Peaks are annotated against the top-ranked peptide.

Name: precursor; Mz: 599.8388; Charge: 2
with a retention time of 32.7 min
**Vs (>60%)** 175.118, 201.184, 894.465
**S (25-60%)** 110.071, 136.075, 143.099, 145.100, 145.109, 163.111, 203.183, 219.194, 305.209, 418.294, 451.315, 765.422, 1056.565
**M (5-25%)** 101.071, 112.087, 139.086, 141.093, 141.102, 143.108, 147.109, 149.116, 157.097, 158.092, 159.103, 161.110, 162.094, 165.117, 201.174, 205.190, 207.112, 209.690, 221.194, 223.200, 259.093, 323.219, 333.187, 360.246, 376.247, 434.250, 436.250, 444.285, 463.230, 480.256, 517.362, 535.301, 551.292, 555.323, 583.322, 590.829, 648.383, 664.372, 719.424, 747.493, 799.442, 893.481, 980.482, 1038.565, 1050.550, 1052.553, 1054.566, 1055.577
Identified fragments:
- 112.087: imm R-NH3
- 158.092: y1-NH3
- 175.118: y1
- 305.209: whole tag
- 333.187: y3
- 434.250: b1
- 463.230: y4-NH3
- 480.256: y4
- 535.301: b2
- 551.292: y5
- 590.829: prec-H2O^2+
- 648.383: b3
- 664.372: y6
- 719.424: b4
- 765.422: y7
Hits:
* [iTRAQ8plex]-ETLAFSAR (confidence 99%)
Error: -2.5 ppm | Share of listed intensity explained: 22% | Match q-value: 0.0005 | Observed mass: 1197.663 Da | Residues the ladder does not order: S6-A7

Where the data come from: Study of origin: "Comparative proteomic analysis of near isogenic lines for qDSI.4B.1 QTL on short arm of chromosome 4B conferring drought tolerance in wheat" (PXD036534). Species sampled: Triticum aestivum. Enzyme used for proteolysis: trypsin. Acquisition instrument: Q Exactive HF.